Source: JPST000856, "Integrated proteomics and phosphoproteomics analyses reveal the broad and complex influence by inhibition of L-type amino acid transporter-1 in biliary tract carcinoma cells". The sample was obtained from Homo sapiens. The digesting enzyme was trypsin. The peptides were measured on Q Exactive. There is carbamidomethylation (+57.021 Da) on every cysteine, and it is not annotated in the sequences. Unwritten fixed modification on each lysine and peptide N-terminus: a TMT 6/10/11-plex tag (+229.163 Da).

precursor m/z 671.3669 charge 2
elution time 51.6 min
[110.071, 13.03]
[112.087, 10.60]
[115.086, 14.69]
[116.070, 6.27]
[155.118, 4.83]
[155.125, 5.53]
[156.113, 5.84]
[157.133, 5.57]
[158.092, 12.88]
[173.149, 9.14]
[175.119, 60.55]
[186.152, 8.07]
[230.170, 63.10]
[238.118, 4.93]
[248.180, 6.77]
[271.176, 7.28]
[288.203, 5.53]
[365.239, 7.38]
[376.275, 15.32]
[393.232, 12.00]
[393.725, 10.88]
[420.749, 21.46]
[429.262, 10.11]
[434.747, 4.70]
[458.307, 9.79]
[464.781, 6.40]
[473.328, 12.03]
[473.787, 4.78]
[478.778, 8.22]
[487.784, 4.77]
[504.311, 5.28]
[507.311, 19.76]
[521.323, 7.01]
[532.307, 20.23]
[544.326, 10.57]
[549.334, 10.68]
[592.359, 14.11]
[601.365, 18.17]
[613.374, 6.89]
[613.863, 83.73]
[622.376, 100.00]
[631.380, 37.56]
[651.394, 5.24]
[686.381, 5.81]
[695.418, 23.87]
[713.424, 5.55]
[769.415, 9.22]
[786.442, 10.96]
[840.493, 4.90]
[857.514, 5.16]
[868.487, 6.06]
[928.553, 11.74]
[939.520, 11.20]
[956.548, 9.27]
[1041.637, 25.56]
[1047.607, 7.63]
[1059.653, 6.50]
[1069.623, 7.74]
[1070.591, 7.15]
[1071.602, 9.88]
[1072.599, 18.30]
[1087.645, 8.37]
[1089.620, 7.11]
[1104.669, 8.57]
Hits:
1) YRPGT[Phospho]VALR (firm)
Modifications: phosphorylation on T5; Formula: C54[13C]4H98N16[15N]O17P; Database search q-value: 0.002; Neutral mass: 1340.719 Da; Order taken from the database: P3-T5, V6-A7
Assignments: 175.119 (y(1)) | 288.203 (y(2)) | 458.307 (y(4)) | 393.232 (b(1)) | 549.334 (b(2)) | 158.092 (y(1)-NH3) | 271.176 (y(2)-NH3) | 695.418 (y(7)-H3PO4) | 532.307 (b(2)-NH3) | 686.381 (b(4)-NH3) | 786.442 (b(5)-H3PO4) | 393.725 (b(5)-H3PO4++) | 956.548 (b(7)-H3PO4) | 478.778 (b(7)-H3PO4++) | 365.239 (a(1)) | 622.376 (precursor-H3PO4++) | 112.087 (immonium R-NH3) | 230.170 (tag ion)